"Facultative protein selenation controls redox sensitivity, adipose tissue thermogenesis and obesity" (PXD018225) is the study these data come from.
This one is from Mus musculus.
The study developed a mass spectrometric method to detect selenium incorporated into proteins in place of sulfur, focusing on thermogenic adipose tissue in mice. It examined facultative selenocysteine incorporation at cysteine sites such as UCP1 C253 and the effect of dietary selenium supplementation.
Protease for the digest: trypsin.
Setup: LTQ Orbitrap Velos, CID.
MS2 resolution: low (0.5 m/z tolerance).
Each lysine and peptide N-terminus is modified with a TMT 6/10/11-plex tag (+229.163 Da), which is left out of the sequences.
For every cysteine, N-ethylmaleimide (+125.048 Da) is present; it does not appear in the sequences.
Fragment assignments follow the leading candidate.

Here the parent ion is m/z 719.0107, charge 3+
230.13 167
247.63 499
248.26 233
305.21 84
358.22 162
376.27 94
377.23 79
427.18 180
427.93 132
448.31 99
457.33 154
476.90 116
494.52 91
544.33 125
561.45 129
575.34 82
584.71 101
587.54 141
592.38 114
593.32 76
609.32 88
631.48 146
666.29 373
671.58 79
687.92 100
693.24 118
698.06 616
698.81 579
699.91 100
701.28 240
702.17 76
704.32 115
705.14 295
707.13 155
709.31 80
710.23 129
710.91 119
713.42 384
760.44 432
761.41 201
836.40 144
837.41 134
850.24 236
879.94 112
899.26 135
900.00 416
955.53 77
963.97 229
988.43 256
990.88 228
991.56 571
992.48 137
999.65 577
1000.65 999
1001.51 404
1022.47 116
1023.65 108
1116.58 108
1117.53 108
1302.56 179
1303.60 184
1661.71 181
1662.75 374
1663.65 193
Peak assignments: y10++ = 698.06, y3++ = 247.63, b5 = 760.44, p-H2O+++ = 713.42, b6 = 988.43, y13++ = 850.24, b14++ = 990.88, b5 iso1 = 761.41, b9 iso1 = 1303.60, b12 = 1661.71, y6++ = 427.18, b9 = 1302.56, b1 = 358.22, b2 = 457.33, b4 = 631.48, y6-NH3 = 836.40, b8++ = 587.54, y14++ = 899.26, b3 = 544.33, y8-NH3 = 1022.47, y5-H2O = 704.32, b7 = 1116.58, y9++ = 584.71, y4 = 609.32, y4++ = 305.21, y9-H2O++ = 575.34
Candidates, best first:
- QVSSECQGEMLDYRR - 99%
Modified residues: only the fixed ones; Formula: C86[13C]4H144N25[15N]O31S2; Monoisotopic mass: 2154.0037 Da; Share of listed intensity explained: 39%; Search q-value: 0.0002; Source protein: Golgi apparatus protein 1 (Glg1, Q61543); Residues: 410-424; Neutral mass: 2154.010 Da; Order not shown by the fragments: M10-L11, Y13-R14